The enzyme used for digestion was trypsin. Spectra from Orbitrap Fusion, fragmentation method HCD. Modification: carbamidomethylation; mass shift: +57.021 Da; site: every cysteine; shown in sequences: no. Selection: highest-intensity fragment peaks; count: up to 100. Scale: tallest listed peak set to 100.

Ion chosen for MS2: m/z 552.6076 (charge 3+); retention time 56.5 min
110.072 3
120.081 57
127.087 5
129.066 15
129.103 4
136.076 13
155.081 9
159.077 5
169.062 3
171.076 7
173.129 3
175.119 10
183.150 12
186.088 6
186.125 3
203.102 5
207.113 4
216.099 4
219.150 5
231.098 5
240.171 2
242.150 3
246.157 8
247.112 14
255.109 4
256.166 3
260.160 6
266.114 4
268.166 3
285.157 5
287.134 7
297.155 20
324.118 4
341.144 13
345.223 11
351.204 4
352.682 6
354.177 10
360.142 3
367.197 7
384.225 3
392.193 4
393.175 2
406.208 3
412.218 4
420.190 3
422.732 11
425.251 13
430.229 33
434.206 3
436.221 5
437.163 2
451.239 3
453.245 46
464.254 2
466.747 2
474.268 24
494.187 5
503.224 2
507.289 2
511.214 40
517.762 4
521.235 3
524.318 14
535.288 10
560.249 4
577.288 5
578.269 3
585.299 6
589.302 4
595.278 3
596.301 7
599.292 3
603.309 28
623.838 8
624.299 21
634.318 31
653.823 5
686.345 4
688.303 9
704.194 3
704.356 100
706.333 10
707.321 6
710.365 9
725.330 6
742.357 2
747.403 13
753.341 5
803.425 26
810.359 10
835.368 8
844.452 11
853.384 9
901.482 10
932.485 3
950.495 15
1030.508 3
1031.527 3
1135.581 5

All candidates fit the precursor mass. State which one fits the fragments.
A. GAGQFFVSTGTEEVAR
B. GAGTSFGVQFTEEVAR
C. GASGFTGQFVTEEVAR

Option C, GASGFTGQFVTEEVAR. Number of matched b and y ions: 9 for A, 12 for B and 15 for C.

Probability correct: 99%
Peak assignments: y1 at 175.119 | y2 at 246.157 | y3 at 345.223 | y4 at 474.268 | y5 at 603.309 | y6 at 704.356 | y6^2+ at 352.682 | y7 at 803.425 | y8 at 950.495 | y10 at 1135.581 | b2 at 129.066 | b3 at 216.099 | b5 at 420.190 | b6 at 521.235 | b9 at 853.384 | y5-H2O at 585.299 | y6-H2O at 686.345 | y8-H2O at 932.485 | y8-H2O^2+ at 466.747 | b4-H2O at 255.109 | b6-H2O at 503.224 | b7-H2O at 560.249 | b8-H2O at 688.303 | b9-H2O at 835.368 | a5 at 392.193 | TGQ internal at 287.134 | TEE internal at 360.142 | SGFT internal at 393.175 | FTGQ internal at 434.206 | immonium F at 120.081